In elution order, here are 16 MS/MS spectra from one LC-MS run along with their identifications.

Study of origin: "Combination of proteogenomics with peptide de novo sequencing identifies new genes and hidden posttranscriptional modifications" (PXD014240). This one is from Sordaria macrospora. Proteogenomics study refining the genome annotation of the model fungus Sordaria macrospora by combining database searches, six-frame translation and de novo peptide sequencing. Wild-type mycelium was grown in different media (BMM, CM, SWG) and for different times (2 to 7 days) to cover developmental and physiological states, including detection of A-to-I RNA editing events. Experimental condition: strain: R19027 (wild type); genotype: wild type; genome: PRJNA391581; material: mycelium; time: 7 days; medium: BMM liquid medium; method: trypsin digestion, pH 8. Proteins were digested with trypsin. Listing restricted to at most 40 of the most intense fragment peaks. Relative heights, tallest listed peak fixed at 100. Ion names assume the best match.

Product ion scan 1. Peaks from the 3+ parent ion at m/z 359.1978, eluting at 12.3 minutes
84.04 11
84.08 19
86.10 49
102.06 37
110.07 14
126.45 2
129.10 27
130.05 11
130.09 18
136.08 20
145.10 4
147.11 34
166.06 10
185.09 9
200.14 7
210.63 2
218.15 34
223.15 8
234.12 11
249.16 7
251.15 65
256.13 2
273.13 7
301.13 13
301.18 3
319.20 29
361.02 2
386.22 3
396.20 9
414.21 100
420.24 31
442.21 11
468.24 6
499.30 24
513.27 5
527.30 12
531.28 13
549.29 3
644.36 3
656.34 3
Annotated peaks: 147.11 y1 +K, 218.15 y2 +A, 319.20 y3 +T, 420.24 y4 +T, 210.63 y4²⁺, 549.29 y5 +E, 251.15 b2 +LH, 414.21 b3 +Y, 527.30 b4 +L, 656.34 b5 +E, 129.10 y1-H2O, 130.09 y1-NH3, 200.14 y2-H2O, 301.18 y3-H2O, 531.28 y5-H2O, 644.36 y6-H2O, 396.20 b3-H2O, 223.15 a2, 386.22 a3, 499.30 a4, 273.13 int(HY-CO), 301.13 int(HY), 84.08 immonium K-NH3, 86.10 immonium L/I, 102.06 immonium E, 110.07 immonium H, 136.08 immonium Y
Possible sequences:
  LHYLETTAK 0.99
Protein match: Prefoldin subunit 1 (SMACR_00480, A0A8S8ZX62) | Protein positions: 97-105 | Species: Sordaria macrospora

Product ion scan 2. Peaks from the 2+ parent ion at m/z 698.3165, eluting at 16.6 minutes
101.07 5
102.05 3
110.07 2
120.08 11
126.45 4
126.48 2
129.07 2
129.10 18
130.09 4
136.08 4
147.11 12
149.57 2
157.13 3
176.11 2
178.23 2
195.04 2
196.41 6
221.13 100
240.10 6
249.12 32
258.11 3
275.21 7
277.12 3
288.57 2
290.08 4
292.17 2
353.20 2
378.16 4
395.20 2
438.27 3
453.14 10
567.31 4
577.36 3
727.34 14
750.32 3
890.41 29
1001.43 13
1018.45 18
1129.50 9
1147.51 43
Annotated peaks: 147.11 y1 +K, 275.21 y2 +K, 438.27 y3 +Y, 567.31 y4 +E, 727.34 y5 +C[Carbamidomethyl], 890.41 y6 +Y, 1018.45 y7 +Q, 1147.51 y8 +E, 249.12 b2 +TF, 378.16 b3 +E, 129.10 y1-H2O, 130.09 y1-NH3, 1001.43 y7-NH3, 1129.50 y8-H2O, 221.13 a2, 277.12 int(FE), 290.08 int(C[Carbamidomethyl]E), 292.17 int(YK), 453.14 int(YC[Carbamidomethyl]E), 101.07 immonium Q, 102.05 immonium E, 120.08 immonium F, 136.08 immonium Y
Possible sequences:
  TFEQYC[Carbamidomethyl]EYKK 0.99
Protein match: Dynein heavy chain, cytoplasmic (SMACR_00761, A0A8S9A2I0) | Protein positions: 2644-2653 | Species: Sordaria macrospora

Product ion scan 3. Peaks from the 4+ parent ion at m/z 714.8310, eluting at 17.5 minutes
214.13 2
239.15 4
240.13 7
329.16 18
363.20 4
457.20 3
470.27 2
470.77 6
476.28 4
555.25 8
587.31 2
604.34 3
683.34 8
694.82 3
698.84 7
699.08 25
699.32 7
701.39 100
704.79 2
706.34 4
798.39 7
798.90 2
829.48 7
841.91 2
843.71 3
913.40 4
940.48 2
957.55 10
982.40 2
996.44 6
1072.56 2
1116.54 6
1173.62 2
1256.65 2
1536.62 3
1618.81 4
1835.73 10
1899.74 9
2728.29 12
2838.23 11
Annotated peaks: 363.20 y3 +STR, 476.28 y4 +L, 604.34 y5 +Q, 701.39 y6 +P, 829.48 y7 +K, 957.55 y8 +Q, 1173.62 y10 +TD, 587.31 y10²⁺, 841.91 y14²⁺, 214.13 b2 +GR, 329.16 b3 +D, 555.25 b5 +PE, 683.34 b6 +K, 913.40 b8 +DD, 457.20 b8²⁺, 704.79 b12²⁺, 1536.62 b13 +Q, 1899.74 b16 +M[Oxidation]TD, 470.27 y8-H2O²⁺, 470.77 y8-NH3²⁺, 1256.65 y11-CH4SO, 1618.81 y14-CH4SO, 996.44 b9-CH4SO
Possible sequences:
  GRDPEKDDM[Oxidation]NSFQM[Oxidation]TDQKPQLSTR 0.99
Protein match: Uncharacterized protein (SMACR_01586, A0A8S8ZWQ7) | Protein positions: 336-359 | Species: Sordaria macrospora

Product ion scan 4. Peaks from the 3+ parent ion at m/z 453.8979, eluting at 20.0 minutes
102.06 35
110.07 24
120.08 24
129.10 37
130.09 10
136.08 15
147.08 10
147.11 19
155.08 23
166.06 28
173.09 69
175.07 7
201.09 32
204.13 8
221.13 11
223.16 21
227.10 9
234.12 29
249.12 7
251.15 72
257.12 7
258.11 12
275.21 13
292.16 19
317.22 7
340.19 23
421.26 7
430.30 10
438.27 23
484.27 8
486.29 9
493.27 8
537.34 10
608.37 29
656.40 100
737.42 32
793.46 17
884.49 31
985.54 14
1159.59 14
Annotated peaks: 147.11 y1 +K, 275.21 y2 +K, 438.27 y3 +Y, 537.34 y4 +V, 608.37 y5 +A, 737.42 y6 +E, 884.49 y7 +F, 985.54 y8 +T, 493.27 y8²⁺, 1159.59 y10 +SS, 201.09 b2 +AE, 129.10 y1-H2O, 130.09 y1-NH3, 484.27 y8-H2O²⁺, 173.09 a2, 102.06 immonium E, 120.08 immonium F, 136.08 immonium Y
Possible sequences:
  AESSTFEAVYKK 0.99
Protein match: eIF-2-alpha kinase activator GCN1 (SMACR_07644, A0A8S8ZWV6) | Protein positions: 526-537 | Species: Sordaria macrospora
Another precursor seems to contribute: LHPELLGK, 2+, precursor 453.77. Ions: 204.13 y2, 251.15 b2, 317.22 y3, 430.30 y4, 656.40 y6, 793.46 y7

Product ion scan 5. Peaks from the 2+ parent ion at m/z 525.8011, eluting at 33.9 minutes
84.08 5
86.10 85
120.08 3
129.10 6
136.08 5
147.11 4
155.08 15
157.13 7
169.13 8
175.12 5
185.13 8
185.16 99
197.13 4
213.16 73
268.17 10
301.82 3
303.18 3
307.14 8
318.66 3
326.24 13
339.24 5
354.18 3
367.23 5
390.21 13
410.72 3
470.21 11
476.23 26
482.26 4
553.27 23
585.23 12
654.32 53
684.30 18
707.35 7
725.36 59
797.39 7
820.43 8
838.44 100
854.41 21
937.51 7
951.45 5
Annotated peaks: 175.12 y1 +R, 303.18 y3 +AG, 390.21 y4 +S, 553.27 y5 +Y, 654.32 y6 +T, 725.36 y7 +A, 838.44 y8 +L, 937.51 y9 +V, 213.16 b2 +IV, 326.24 b3 +L, 318.66 y6-H2O²⁺, 707.35 y7-H2O, 354.18 y7-H2O²⁺, 820.43 y8-H2O, 410.72 y8-H2O²⁺, 185.16 a2, 157.13 int(LA-CO), 185.13 int(LA), 86.10 immonium L/I, 136.08 immonium Y
Possible sequences:
  IVLATYSAGR 0.99
Protein match: Uridine kinase (SMACR_07177, A0A8S8ZQK3) | Protein positions: 441-450 | Species: Sordaria macrospora
Another precursor seems to contribute: VPGIVDYC[Carbamidomethyl]K, 2+, precursor 525.77. Ions: 147.11 y1, 197.13 b2, 307.14 y2, 367.23 b4, 470.21 y3, 585.23 y4, 684.30 y5, 797.39 y6, 854.41 y7, 951.45 y8

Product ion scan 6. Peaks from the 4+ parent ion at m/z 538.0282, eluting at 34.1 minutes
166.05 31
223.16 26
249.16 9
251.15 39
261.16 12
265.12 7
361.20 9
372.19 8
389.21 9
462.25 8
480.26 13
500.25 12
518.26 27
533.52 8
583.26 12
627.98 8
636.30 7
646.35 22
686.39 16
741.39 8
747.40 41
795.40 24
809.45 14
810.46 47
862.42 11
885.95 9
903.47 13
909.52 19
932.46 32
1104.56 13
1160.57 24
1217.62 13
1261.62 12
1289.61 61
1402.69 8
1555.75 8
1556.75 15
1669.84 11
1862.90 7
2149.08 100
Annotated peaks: 261.16 y3 +GGK, 389.21 y4 +Q, 518.26 y5 +E, 646.35 y6 +K, 747.40 y7 +T, 1104.56 y10 +DEI, 1556.75 y14, 1669.84 y15 +L, 885.95 y16²⁺ +T, 251.15 b2 +HL, 480.26 b4 +QT, 795.40 b7 +LSD, 932.46 b8 +H, 1160.57 b10 +ID, 1289.61 b11 +E, 1402.69 b12 +I, 372.19 y4-NH3, 500.25 y5-H2O, 361.20 b3-H2O, 462.25 b4-H2O, 636.30 b11-H2O²⁺, 223.16 a2, 1261.62 a11, 533.52 precursor-H2O⁴⁺, 2149.08 precursor
Possible sequences:
  HLQTLSDHIDEITKEQGGK 0.99
Protein match: ATPase inhibitor, mitochondrial (SMACR_00626, A0A8S8ZYI3) | Protein positions: 75-93 | Species: Sordaria macrospora

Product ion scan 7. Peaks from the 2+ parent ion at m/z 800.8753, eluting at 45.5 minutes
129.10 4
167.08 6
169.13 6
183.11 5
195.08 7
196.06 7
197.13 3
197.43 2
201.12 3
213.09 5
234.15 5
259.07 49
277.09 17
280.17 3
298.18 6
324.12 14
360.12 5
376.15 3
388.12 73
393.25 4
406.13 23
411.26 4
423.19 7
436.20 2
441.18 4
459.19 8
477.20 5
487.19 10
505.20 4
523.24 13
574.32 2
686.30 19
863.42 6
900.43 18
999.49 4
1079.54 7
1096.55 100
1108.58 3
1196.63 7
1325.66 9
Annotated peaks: 234.15 y2 +SK, 436.20 y4 +SD, 523.24 y5 +S, 686.30 y6 +Y, 900.43 y8 +TI, 999.49 y9 +V, 1096.55 y10 +P, 277.09 b2 +EM[Oxidation], 406.13 b3 +E, 505.20 b4 +V, 129.10 y1-H2O, 1079.54 y10-NH3, 213.09 b2-CH4SO, 259.07 b2-H2O, 388.12 b3-H2O, 487.19 b4-H2O, 477.20 a4, 169.13 int(VP-CO), 183.11 int(VT-H2O), 197.13 int(VP), 201.12 int(VT), 280.17 int(PVT-H2O), 298.18 int(PVT), 376.15 int(M[Oxidation]EV), 411.26 int(PVTI), 574.32 int(PVTIY)
Possible sequences:
  EM[Oxidation]EVPVTIYSSDSK 0.99
Protein match: D-arabinitol 2-dehydrogenase (SMACR_06320, A0A8S8ZYX7) | Protein positions: 50-63 | Species: Sordaria macrospora

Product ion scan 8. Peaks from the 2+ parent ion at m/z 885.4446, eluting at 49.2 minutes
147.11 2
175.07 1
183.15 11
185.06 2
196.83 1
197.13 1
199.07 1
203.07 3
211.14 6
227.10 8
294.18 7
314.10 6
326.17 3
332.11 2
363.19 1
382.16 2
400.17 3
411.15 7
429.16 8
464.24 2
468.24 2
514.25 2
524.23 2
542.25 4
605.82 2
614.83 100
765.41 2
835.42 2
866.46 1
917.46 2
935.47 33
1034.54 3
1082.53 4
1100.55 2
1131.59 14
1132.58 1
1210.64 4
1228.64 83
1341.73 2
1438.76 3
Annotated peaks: 147.11 y1 +K, 363.19 y3 +SE, 464.24 y4 +T, 935.47 y9, 468.24 y9²⁺, 1034.54 y10 +V, 1131.59 y11 +P, 1228.64 y12 +P, 614.83 y12²⁺, 1341.73 y13 +L, 1438.76 y14 +P, 203.07 b2 +DS, 332.11 b3 +E, 429.16 b4 +P, 542.25 b5 +L, 835.42 b8 +PPV, 917.46 y9-H2O, 1210.64 y12-H2O, 605.82 y12-H2O²⁺, 185.06 b2-H2O, 314.10 b3-H2O, 411.15 b4-H2O, 524.23 b5-H2O, 175.07 a2, 514.25 a5, 183.15 int(PL-CO), 197.13 int(PV), 211.14 int(PL), 227.10 int(EP), 294.18 int(PPV)
Possible sequences:
  DSEPLPPVPTTTATSEK 0.99
Protein match: DNA polymerase epsilon subunit D (SMACR_02803, A0A8S8ZXT3) | Protein positions: 52-68 | Species: Sordaria macrospora

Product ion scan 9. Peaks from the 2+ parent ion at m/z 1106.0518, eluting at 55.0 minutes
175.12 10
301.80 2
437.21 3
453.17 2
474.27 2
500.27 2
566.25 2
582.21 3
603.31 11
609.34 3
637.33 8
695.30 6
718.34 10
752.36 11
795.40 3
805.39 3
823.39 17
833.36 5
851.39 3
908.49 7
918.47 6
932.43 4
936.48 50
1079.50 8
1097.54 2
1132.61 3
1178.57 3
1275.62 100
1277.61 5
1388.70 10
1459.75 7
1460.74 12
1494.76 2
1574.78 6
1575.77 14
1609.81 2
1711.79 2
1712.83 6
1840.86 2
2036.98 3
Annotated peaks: 175.12 y1 +R, 474.27 y4 +LAD, 603.31 y5 +E, 718.34 y6 +D, 833.36 y7 +D, 932.43 y8 +V, 1079.50 y9 +F, 1178.57 y10 +V, 1275.62 y11 +P, 1388.70 y12 +I, 1459.75 y13 +A, 1574.78 y14 +D, 1840.86 y16 +EH, 500.27 b4, 637.33 b5 +H, 752.36 b6 +D, 823.39 b7 +A, 936.48 b8 +I, 1132.61 b10 +PV, 2036.98 b18, 805.39 b7-H2O, 918.47 b8-H2O, 609.34 a5, 795.40 a7, 908.49 a8, 1097.54 precursor-NH3²⁺, 437.21 int(HDAI), 453.17 int(EHDA), 1460.74 y13 iso1
Possible sequences:
  LKEEHDAIPVFVDDELADR 0.99
Protein match: Trehalose-6-phosphate synthase (SMACR_06043, A0A8S8ZHB7) | Protein positions: 78-96 | Species: Sordaria macrospora

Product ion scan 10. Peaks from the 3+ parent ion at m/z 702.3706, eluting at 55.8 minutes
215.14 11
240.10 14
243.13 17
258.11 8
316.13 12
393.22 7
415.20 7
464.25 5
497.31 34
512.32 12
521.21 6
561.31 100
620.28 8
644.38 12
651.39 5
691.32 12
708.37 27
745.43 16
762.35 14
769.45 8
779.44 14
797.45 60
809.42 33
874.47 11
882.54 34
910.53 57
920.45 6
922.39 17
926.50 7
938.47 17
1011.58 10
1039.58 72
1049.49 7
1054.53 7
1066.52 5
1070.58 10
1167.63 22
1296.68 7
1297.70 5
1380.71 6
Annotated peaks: 393.22 y3 +M[Oxidation]VK, 464.25 y4 +A, 561.31 y5 +P, 708.37 y6 +F, 809.42 y7 +T, 938.47 y8 +E, 1066.52 y9 +Q, 243.13 b2 +IE, 512.32 b4 +LR, 797.45 b7 +PTS, 910.53 b8 +I, 1039.58 b9 +E, 1167.63 b10 +Q, 1296.68 b11 +E, 497.31 y5-CH4SO, 644.38 y6-CH4SO, 874.47 y8-CH4SO, 920.45 y8-H2O, 1049.49 y9-NH3, 779.44 b7-H2O, 1380.71 b12-NH3, 215.14 a2, 769.45 a7, 882.54 a8, 1011.58 a9, 240.10 int(EQ-H2O), 258.11 int(EQ), 316.13 int(PAM[Oxidation]), 415.20 int(PAM[Oxidation]V)
Possible sequences:
  IELRPTSIEQETFPAM[Oxidation]VK 0.99
Protein match: Mannose-1-phosphate guanyltransferase (SMACR_07928, A0A8S8ZBS7) | Protein positions: 187-204 | Species: Sordaria macrospora
Another precursor seems to contribute: LATTLVHLSDYQAAVDC[Carbamidomethyl]AR, 3+, precursor 702.02. Ions: 521.21 y4, 620.28 y5, 691.32 y6, 762.35 y7

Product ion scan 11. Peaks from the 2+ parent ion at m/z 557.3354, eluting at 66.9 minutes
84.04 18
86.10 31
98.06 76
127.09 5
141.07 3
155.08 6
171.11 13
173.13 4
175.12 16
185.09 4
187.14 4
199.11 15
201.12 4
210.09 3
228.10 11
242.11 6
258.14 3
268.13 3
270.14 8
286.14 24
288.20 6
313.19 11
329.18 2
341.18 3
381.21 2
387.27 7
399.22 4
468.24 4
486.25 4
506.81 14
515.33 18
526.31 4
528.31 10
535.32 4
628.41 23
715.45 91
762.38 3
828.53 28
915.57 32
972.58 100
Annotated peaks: 175.12 y1 +R, 288.20 y2 +L, 387.27 y3 +V, 515.33 y4 +Q, 915.57 y7 +LRM, 506.81 y8²⁺ +P, 199.11 b2 +TP, 171.11 a2, 84.04 immonium Q-NH3, 86.10 immonium L/I
Possible sequences:
  TPLRMQVLR 0.85
  another sequence or form 0.15
Protein match: Ribosome biogenesis protein Urb1 (SMACR_00866, A0A8S9A6T6) | Protein positions: 1091-1099 | Species: Sordaria macrospora

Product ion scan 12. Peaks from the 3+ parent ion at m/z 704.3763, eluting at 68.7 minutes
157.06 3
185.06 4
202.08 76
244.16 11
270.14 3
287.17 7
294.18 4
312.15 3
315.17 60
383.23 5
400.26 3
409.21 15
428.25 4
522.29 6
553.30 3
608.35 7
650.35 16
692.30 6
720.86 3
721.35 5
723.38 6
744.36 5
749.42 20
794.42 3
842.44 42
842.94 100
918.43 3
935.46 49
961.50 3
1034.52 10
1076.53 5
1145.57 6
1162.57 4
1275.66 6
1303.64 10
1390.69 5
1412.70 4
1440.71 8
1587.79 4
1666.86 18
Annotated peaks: 244.16 y2 +PK, 608.35 y5 +LNH, 723.38 y6 +D, 935.46 y8 +PD, 1034.52 y9 +V, 1162.57 y10 +Q, 1275.66 y11 +L, 1390.69 y12 +D, 842.44 y15²⁺ +PPV, 202.08 b2 +SN, 315.17 b3 +L, 428.25 b4 +I, 918.43 y8-NH3, 1145.57 y10-NH3, 185.06 b2-NH3, 287.17 a3, 400.26 a4, 294.18 int(PPV), 312.15 int(PVD), 409.21 int(PPVD), 522.29 int(PPVDL), 553.30 int(PVDLQ), 650.35 int(PPVDLQ), 692.30 int(PDDLNH)
Possible sequences:
  SNLIPPVDLQVPDDLNHPK 0.99
Protein match: Nuclear pore complex protein (SMACR_08474, A0A8S8ZLP7) | Protein positions: 486-504 | Species: Sordaria macrospora

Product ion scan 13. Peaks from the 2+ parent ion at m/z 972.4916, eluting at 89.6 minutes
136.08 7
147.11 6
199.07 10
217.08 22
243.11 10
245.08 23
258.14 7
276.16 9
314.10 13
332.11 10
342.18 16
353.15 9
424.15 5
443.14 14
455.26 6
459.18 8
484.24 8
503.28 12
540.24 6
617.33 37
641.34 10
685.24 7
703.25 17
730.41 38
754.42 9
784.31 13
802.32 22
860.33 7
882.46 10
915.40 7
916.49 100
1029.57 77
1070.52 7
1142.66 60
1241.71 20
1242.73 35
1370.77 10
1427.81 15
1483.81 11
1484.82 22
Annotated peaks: 147.11 y1 +K, 276.16 y2 +E, 503.28 y4 +NI, 617.33 y5 +N, 730.41 y6 +L, 916.49 y7 +W, 1029.57 y8 +I, 1142.66 y9 +I, 1241.71 y10 +V, 1483.81 y13 +GGQ, 245.08 b2 +DE, 332.11 b3 +S, 703.25 b7, 802.32 b8 +V, 915.40 b9 +I, 258.14 y2-H2O, 314.10 b3-H2O, 443.14 b4-H2O, 685.24 b7-H2O, 784.31 b8-H2O, 217.08 a2, 243.11 int(GGQ), 342.18 int(LNN), 455.26 int(LNNI)
Possible sequences:
  DESEGGQVIIWLNNIEK 0.99
Protein match: UDP-glucose:glycoprotein glucosyltransferase (SMACR_03536, A0A8S9A3Y6) | Protein positions: 421-437 | Species: Sordaria macrospora

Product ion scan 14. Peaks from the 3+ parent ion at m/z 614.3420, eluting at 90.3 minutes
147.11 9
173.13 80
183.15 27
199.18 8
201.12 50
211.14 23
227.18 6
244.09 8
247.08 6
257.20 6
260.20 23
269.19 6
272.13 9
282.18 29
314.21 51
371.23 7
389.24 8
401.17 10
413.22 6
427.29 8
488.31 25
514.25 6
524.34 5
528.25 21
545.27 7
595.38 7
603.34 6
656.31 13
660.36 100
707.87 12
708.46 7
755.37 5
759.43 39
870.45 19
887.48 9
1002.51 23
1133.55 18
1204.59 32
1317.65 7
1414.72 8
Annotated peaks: 147.11 y1 +K, 260.20 y2 +L, 389.24 y3 +E, 488.31 y4 +V, 603.34 y5 +D, 660.36 y6 +G, 759.43 y7 +V, 887.48 y8 +Q, 1002.51 y9 +D, 1133.55 y10 +M, 1204.59 y11 +A, 1414.72 y13 +PL, 707.87 y13²⁺, 201.12 b2 +SI, 314.21 b3 +I, 427.29 b4 +L, 524.34 b5 +P, 708.46 b7 +LA, 371.23 y3-H2O, 870.45 y8-NH3, 173.13 a2, 183.15 int(LP-CO), 199.18 int(II-CO), 211.14 int(LP), 227.18 int(II), 244.09 int(DQ), 247.08 int(MD), 272.13 int(VGD), 282.18 int(PLA), 401.17 int(GDVE), 413.22 int(PLAM), 528.25 int(PLAMD), 656.31 int(PLAMDQ)
Possible sequences:
  SIILPLAMDQVGDVELK 0.99

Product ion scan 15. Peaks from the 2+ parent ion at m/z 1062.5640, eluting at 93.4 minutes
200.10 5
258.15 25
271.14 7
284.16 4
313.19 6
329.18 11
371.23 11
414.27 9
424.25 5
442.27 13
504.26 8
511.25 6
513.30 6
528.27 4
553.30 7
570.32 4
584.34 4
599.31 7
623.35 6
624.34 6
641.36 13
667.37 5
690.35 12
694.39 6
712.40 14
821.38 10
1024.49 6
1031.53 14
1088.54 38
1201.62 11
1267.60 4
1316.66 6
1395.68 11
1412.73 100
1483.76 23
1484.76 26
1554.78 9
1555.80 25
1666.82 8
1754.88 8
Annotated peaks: 504.26 y4, 690.35 y5 +W, 821.38 y6 +M, 1031.53 y8 +PL, 1088.54 y9 +G, 1201.62 y10 +I, 1412.73 y12 +PN, 1483.76 y13 +A, 1554.78 y14 +A, 258.15 b3 +SGI, 371.23 b4 +L, 442.27 b5 +A, 570.32 b6 +Q, 641.36 b7 +A, 712.40 b8 +A, 1395.68 y12-NH3, 424.25 b5-H2O, 553.30 b6-NH3, 623.35 b7-H2O, 624.34 b7-NH3, 694.39 b8-H2O, 414.27 a5, 200.10 int(AQ), 271.14 int(AQA), 313.19 int(LAQ), 1484.76 y13 iso1
Possible sequences:
  SGILAQAAPNIGPLMWDELK 0.99
Protein match: Glucose-methanol-choline oxidoreductase N-terminal domain-containing protein (SMACR_06953, A0A8S8ZIQ8) | Protein positions: 609-628 | Species: Sordaria macrospora

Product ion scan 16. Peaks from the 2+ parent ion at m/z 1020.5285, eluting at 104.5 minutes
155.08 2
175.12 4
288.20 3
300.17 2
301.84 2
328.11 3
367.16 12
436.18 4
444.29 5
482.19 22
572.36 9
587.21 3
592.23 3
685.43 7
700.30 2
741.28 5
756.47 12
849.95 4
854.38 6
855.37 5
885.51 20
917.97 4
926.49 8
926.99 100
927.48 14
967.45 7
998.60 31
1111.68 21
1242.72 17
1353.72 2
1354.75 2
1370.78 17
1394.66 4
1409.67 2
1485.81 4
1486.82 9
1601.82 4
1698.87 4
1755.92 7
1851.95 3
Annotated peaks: 175.12 y1 +R, 288.20 y2 +L, 444.29 y4 +GV, 572.36 y5 +Q, 685.43 y6 +I, 756.47 y7 +A, 885.51 y8 +E, 998.60 y9 +I, 1111.68 y10 +I, 1242.72 y11 +M, 1370.78 y12 +Q, 1485.81 y13 +D, 1851.95 y17, 926.49 y17²⁺, 917.97 y17-NH3²⁺, 155.08 int(PG), 328.11 int(PDD), 367.16 int(PGPD), 482.19 int(PGPDD), 587.21 int(PDDQM), 700.30 int(PDDQMI)
Possible sequences:
  STPGPDDQMIIEAIQGVLR 0.99
Protein match: Chitin synthase A (SMACR_01799, A0A8S9A0I3) | Protein positions: 1760-1778 | Species: Sordaria macrospora